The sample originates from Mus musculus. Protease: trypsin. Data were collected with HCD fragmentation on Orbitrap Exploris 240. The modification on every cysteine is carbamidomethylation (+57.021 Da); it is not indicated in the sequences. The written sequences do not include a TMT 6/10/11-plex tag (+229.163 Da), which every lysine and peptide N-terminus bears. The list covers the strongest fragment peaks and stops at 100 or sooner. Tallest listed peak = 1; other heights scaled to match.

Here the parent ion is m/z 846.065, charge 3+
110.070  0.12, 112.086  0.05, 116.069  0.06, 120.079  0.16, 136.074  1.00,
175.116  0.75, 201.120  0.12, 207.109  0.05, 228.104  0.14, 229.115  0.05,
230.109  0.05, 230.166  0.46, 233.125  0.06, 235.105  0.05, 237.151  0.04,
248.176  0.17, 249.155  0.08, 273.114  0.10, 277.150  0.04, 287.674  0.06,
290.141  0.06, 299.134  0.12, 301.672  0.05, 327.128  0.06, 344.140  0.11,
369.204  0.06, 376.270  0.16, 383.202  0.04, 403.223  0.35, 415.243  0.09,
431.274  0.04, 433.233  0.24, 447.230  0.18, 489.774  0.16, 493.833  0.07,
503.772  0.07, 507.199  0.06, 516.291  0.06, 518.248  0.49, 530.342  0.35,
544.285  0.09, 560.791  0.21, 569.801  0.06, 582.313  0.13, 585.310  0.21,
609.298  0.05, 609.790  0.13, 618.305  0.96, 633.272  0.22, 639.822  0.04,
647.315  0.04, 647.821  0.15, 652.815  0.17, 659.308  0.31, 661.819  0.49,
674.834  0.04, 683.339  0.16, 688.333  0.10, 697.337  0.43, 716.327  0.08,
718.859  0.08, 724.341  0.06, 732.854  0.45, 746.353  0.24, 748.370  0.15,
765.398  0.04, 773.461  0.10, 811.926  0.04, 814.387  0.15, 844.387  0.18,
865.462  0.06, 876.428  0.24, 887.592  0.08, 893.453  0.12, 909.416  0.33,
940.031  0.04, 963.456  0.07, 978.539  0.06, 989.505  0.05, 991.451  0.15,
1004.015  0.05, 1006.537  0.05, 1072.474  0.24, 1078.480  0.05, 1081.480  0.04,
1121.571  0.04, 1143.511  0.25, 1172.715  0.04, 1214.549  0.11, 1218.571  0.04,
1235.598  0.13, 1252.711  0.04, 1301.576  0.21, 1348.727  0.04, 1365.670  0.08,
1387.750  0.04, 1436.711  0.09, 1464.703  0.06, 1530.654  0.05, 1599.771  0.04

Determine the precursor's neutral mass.
2535.173 Da [(m/z − 1.00728) × 3].

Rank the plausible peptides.
SREYQLNDSAAYYLN[+0.9840]DLDR 0.99

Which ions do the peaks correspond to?
175.116 -> y(1), 290.141 -> y(2), 403.223 -> y(3), 518.248 -> y(4), 633.272 -> y(5), 746.353 -> y(6), 909.416 -> y(7), 1072.474 -> y(8), 1143.511 -> y(9), 1214.549 -> y(10), 1301.576 -> y(11), 1530.654 -> y(13), 237.151 -> b(2)^2+, 301.672 -> b(3)^2+, 765.398 -> b(4), 383.202 -> b(4)^2+, 893.453 -> b(5), 447.230 -> b(5)^2+, 1006.537 -> b(6), 503.772 -> b(6)^2+, 560.791 -> b(7)^2+, 1235.598 -> b(8), 618.305 -> b(8)^2+, 661.819 -> b(9)^2+, 697.337 -> b(10)^2+, 1464.703 -> b(11), 732.854 -> b(11)^2+, 814.387 -> b(12)^2+, 273.114 -> y(2)-NH3, 585.310 -> b(3)-NH3, 748.370 -> b(4)-NH3, 876.428 -> b(5)-NH3, 989.505 -> b(6)-NH3, 1218.571 -> b(8)-NH3, 609.298 -> b(8)-H2O^2+, 609.790 -> b(8)-NH3^2+, 652.815 -> b(9)-H2O^2+, 688.333 -> b(10)-H2O^2+, 724.341 -> b(11)-NH3^2+, 865.462 -> a(5), 978.539 -> a(6), 1436.711 -> a(11), 201.120 -> int LN[+0.9840]-CO, 207.109 -> int AY-CO, 229.115 -> int LN[+0.9840], 230.109 -> int SAA, 235.105 -> int AY, 249.155 -> int YL-CO, 277.150 -> int YL, 299.134 -> int YY-CO, 327.128 -> int YY, 344.140 -> int LN[+0.9840]D, 507.199 -> int YLN[+0.9840]D, 112.086 -> Imm-R-NH3, 136.074 -> Imm-Y, 230.166 -> intact tag

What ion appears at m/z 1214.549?
m/z 1214.549 = y(10); the last 10 residues (AAYYLNDLDR), charge 1+.